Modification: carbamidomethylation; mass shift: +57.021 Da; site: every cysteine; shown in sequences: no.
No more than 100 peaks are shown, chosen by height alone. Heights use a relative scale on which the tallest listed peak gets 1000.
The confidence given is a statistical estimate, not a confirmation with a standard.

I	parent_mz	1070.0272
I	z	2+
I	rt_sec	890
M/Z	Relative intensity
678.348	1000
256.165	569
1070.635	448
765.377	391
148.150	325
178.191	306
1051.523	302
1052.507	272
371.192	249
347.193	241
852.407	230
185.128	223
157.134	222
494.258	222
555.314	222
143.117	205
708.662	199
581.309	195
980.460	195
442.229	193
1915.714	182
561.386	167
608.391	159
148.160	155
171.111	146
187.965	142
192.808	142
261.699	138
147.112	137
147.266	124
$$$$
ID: IAAVEALCM[+15.9949]LAQSSPSFAEK (0.99)
Modifications: oxidation on M9
Calculated monoisotopic mass: 2138.0388 Da
Explained intensity: 55%
Bond coverage: 10 of 19
Observed mass: 2138.040 Da
Fragment annotation: 143.12 int AV-CO, 147.11 y1, 157.13 a2, 171.11 int AV, 185.13 b2, 256.17 b3, 347.19 y3, 371.19 int AAVE, 494.26 y4, 555.31 b6, 678.35 y6, 765.38 y7, 852.41 y8, 980.46 y9

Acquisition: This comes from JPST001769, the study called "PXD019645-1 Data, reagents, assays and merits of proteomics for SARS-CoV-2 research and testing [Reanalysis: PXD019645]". Cell line proteomes, likely fractionated for deep coverage and in part stable isotope labelled; LC-MS/MS on Orbitrap Fusion Lumos; reprocessed with MaxQuant. The sample was digested using trypsin. Spectrometer: Orbitrap Fusion Lumos.